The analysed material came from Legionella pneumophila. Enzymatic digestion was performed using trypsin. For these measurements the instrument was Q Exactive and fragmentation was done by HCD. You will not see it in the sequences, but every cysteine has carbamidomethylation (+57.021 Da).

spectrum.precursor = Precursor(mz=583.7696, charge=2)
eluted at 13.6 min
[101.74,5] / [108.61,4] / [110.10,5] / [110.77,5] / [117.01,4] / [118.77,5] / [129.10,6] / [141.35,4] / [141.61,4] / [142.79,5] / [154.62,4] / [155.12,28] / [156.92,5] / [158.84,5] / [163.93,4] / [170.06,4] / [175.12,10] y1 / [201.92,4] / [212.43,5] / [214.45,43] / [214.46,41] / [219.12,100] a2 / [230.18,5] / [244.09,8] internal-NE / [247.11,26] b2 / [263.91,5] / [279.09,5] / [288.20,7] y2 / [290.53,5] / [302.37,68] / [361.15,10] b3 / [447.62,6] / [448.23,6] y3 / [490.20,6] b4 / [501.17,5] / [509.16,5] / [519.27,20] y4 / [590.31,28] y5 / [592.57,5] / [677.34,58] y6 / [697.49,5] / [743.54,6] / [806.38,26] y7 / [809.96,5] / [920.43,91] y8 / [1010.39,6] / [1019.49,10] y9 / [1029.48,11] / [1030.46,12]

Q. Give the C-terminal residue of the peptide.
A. R (arginine).

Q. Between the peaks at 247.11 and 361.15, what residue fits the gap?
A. The match is asparagine (N): gap 114.04, residue mass 114.04.

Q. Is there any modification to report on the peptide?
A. Yes (oxidation on M1).

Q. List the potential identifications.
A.
* M[+15.9949]VNESAACIR (99%)

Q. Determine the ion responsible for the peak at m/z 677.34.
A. At m/z 677.34 the ion is y6, which denotes the last 6 residues (SAACIR), charge 1+.

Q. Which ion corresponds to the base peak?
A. At m/z 219.12 the ion is a2, which denotes the first 2 residues (MV), charge 1+, minus CO.